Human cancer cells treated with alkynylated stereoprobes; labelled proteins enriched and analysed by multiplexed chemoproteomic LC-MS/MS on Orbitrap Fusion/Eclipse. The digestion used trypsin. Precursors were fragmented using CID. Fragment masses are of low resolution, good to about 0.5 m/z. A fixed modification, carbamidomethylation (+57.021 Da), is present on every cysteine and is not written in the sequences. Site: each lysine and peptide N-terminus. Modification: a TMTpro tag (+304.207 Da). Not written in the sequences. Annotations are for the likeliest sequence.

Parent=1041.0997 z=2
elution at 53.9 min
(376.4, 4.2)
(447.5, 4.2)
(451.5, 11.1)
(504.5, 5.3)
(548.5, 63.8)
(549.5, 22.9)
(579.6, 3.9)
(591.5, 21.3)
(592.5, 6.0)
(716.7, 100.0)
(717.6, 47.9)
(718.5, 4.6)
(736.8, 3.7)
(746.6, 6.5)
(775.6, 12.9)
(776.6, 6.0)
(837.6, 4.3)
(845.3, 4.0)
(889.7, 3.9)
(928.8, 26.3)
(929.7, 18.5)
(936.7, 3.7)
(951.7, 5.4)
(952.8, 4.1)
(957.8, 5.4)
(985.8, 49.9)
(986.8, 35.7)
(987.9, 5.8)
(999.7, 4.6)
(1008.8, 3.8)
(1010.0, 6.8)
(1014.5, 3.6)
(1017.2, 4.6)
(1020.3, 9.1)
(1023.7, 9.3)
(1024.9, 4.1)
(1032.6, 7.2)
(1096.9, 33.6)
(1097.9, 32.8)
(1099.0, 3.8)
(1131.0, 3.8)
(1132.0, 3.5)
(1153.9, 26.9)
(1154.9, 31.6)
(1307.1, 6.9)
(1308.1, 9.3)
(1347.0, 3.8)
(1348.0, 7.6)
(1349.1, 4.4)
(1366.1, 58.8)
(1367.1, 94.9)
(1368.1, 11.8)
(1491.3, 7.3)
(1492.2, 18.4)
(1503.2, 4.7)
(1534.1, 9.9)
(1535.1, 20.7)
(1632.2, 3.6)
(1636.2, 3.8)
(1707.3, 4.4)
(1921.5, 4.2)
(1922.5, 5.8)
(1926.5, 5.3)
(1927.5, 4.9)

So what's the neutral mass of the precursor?
That works out to 2080.185 Da: (m/z − 1.00728) × 2.

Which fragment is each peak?
451.5 is y1 +K; 548.5 is y2 +P; 716.7 is y4 +PA; 928.8 is y6 +PD; 999.7 is y7 +A; 1096.9 is y8 +P; 1307.1 is y10 +PL; 376.4 is b1 +A; 447.5 is b2 +A; 504.5 is b3 +G; 591.5 is b4 +S; 775.6 is b6 +PS; 985.8 is b8 +PL; 1153.9 is b10 +PA; 1366.1 is b12 +PD; 1534.1 is b14 +PA; 1348.0 is b12-H2O; 957.8 is a8; 549.5 is y2+i; 592.5 is b4+i; 717.6 is y4+i; 776.6 is b6+i; 929.7 is y6+i; 986.8 is b8+i; 1349.1 is b12-H2O+i

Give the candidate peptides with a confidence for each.
1. AAGSPSPLPAPDPAPK, probability 99%

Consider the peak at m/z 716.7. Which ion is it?
It is y4 at m/z 716.7: the last 4 residues (PAPK), charge 1+.